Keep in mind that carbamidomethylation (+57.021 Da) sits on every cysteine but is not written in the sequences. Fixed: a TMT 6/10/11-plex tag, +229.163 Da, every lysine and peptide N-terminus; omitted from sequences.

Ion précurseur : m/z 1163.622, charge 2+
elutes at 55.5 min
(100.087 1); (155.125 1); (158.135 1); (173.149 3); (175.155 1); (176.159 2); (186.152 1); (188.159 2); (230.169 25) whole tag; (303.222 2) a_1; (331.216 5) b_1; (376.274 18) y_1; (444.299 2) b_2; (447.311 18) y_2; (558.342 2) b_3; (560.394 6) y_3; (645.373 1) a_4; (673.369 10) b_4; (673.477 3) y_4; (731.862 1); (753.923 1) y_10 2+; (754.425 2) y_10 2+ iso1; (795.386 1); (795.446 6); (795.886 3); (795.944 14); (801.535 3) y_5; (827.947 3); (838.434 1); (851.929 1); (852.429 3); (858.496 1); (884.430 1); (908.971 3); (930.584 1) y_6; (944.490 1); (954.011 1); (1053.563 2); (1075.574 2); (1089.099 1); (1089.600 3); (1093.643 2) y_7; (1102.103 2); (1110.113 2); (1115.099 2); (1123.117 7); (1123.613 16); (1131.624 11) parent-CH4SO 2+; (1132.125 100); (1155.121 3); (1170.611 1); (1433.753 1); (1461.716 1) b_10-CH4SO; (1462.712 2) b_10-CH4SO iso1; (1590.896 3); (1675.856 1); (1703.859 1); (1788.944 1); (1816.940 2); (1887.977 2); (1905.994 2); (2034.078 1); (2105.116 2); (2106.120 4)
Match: TLNDM[Oxidation]RQEYEQLIAK (0.99)
Elemental formula: C95[13C]8H170N24[15N]2O32S
Theoretical neutral mass: 2325.2404 Da
Intensity explained: 35%
Cleavages seen: 12 of 14
Order not fixed by the main ion series: R6-E8

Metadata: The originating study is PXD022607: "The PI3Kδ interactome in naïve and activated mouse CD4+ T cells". Species: Mus musculus. Conditions of this sample: material: CD4+ T cell blasts; extract: streptavidin affinity purification; mixed: p110δ-AviTag vs control pull-down, unstimulated vs TCR-stimulated. Enzymatic digestion was performed using trypsin. Measured on Q Exactive Plus (HCD).